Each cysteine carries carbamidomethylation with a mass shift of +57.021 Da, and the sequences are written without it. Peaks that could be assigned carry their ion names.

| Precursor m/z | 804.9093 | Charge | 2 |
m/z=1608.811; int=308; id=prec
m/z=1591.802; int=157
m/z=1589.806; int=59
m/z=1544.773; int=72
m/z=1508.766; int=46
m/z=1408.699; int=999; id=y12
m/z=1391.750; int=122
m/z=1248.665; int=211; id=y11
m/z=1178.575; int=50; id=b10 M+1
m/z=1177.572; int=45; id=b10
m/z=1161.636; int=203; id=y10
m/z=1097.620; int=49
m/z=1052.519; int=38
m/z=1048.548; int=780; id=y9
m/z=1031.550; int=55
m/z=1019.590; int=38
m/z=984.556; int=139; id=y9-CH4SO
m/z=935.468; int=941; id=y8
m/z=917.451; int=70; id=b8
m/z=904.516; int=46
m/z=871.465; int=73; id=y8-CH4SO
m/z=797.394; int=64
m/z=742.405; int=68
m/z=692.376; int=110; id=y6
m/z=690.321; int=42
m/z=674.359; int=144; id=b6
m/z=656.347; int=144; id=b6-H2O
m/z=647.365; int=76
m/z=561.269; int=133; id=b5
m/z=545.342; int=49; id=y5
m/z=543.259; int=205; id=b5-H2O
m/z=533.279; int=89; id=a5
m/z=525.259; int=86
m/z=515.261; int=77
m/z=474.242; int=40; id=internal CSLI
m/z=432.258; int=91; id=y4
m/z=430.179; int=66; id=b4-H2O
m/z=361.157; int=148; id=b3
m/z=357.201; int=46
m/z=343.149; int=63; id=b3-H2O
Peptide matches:
1. TVCSLIENM(ox)ITGVR (99%)
Modifications: oxidation on M9 | Formula: C66H117N19O23S2 | Precursor mass error: +1.8 ppm | Share of listed intensity explained: 82% | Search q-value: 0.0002 | Source protein: Large ribosomal subunit protein uL6 alpha-beta domain-containing protein (L914_13817, W2KPB4) | Precursor neutral mass: 1607.804 Da

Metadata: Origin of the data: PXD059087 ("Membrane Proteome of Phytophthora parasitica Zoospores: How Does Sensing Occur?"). Species of origin: Phytophthora nicotianae. Sample details: material: zoospore flagella membrane fraction; time: zoospore stage; medium: V8 liquid medium, then 2% water agar for 7 days, zoospores released in water; extract: membrane-enriched (Mem-PER), SDS-PAGE gel band in-gel tryptic digest. The protease here was trypsin. Instrument: timsTOF Pro.